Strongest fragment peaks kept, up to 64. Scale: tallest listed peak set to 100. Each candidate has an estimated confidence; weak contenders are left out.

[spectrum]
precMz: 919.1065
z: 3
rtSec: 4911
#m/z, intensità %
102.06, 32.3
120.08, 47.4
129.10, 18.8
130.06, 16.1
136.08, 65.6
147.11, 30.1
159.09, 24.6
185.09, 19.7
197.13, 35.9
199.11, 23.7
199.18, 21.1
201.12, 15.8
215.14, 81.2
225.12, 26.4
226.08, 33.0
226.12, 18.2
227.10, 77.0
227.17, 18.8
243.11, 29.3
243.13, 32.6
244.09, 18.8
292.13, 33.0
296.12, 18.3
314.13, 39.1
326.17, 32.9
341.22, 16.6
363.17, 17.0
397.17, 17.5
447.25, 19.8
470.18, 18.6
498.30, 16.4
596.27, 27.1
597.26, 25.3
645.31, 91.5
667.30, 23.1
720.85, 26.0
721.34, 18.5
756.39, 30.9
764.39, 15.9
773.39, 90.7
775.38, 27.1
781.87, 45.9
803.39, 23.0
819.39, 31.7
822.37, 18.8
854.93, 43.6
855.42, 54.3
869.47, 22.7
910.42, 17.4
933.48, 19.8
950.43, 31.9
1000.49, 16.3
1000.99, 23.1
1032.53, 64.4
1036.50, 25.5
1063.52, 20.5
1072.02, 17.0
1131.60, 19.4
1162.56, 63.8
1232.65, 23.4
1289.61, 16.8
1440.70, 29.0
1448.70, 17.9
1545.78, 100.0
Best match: EIENQAASGFYPSETVYLEEHTLK (very high)
Mods: none | Calculated monoisotopic mass: 2754.3025 Da | Mass error: -1.7 ppm | Intensity explained: 55% | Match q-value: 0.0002 | Precursor neutral mass: 2754.298 Da | Stretches of unproven order: E1-I2, E3-A7, S8-F10, P12-E14, H21-L23
Assigned peaks: a(1) (102.06), Imm-F (120.08), y(1)-H2O (129.10), Imm-Y (136.08), y(1) (147.11), int PS (185.09), int TV (201.12), a(2) (215.14), b(2)-H2O (225.12), int EN-H2O (226.08), int NQ (243.11), b(2) (243.13), int EN (244.09), int SGF (292.13), int PSE-H2O (296.12), int PSE (314.13), int ASGF (363.17), y(4) (498.30), b(5)-H2O (596.27), b(6)-H2O (667.30), y(6) (756.39), y(13)-H2O++ (764.39), y(13)++ (773.39), y(14)++ (854.93), y(14)++ M+1 (855.42), y(7) (869.47), y(17)++ (1000.49), y(17)++ M+1 (1000.99), y(8) (1032.53), y(9) (1131.60), y(10) (1232.65), y(13) (1545.78)

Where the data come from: The material is from Marchantia polymorpha. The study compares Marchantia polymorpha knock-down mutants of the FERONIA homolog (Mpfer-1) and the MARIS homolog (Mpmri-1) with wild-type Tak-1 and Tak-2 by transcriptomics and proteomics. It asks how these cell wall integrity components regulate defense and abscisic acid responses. Sample conditions: run type: fraction series; material: thallus with rhizoids; pooled conditions: Tak-1, Tak-2, Mpfer-1, Mpmri-1; extract: strong cation exchange fractionation; fraction: SCX fraction 7. The protease used was trypsin. Tandem mass spectra were obtained on Q Exactive Plus by means of HCD fragmentation.